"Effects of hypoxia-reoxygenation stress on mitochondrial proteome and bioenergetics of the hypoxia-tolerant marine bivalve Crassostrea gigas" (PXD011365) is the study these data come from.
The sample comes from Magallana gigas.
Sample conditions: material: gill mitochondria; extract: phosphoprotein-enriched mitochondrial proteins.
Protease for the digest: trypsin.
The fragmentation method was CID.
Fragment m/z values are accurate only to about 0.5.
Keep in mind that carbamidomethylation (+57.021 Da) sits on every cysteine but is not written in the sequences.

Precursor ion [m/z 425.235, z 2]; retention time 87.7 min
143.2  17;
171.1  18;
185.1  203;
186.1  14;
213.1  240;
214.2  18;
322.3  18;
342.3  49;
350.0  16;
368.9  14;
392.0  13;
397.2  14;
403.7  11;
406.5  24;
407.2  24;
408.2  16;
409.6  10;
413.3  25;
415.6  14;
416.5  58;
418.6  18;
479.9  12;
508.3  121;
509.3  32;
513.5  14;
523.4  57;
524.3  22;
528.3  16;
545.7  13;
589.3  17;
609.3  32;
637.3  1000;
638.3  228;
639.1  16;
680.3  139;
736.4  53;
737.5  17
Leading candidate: LVNNSFR, 0.45 / IVNNSFR, 0.45
The I/L forms fit the peaks equally well.
Precursor neutral mass: 848.455 Da
Peaks accounted for, assuming the first:
m/z 523.4: y4
m/z 637.3: y5
m/z 736.4: y6
m/z 213.1: b2
m/z 185.1: a2
m/z 413.3: a4
m/z 524.3: y4+i
m/z 638.3: y5+i
m/z 737.5: y6+i